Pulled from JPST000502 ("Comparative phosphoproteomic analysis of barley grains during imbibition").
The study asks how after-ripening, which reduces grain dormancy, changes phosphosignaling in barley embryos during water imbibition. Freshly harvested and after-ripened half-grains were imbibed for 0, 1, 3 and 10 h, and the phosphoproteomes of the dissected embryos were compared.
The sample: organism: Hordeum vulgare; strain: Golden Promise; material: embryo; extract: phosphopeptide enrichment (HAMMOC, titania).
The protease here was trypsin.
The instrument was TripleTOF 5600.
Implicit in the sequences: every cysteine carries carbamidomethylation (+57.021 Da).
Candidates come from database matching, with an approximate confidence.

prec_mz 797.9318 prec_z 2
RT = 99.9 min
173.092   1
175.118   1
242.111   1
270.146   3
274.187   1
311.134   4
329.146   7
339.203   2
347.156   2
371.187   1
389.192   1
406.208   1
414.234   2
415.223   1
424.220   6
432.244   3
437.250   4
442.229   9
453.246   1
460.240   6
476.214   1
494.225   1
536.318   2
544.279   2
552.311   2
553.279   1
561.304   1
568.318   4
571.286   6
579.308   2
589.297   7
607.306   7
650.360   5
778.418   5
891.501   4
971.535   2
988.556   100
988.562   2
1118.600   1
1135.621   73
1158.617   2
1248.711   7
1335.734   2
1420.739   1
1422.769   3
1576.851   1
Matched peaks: y1 175.118, y2 274.187, y3 437.250, y4 536.318, y5 650.360, y6 778.418, y7 891.501, y8 988.556, y9 1135.621, y9++ 568.318, y10 1248.711, y11 1335.734, y12 1422.769, b2 173.092, b4 347.156, b5 460.240, b6 607.306, b11 1158.617, b13 1420.739, y8-NH3 971.535, y9-NH3 1118.600, b3-H2O 242.111, b4-H2O 329.146, b5-H2O 442.229, b6-H2O 589.297, a5 432.244, a6 579.308, int(PLQ) 339.203, int(PLQN) 453.246, int(PLQNV) 552.311
Candidates: {"ATSSIFPLQNVYVR": "confident"}
Mods: none
Monoisotopic mass: 1593.8515 Da
Mass error: -1.5 ppm
Share of listed intensity explained: 88%
Neutral mass: 1593.849 Da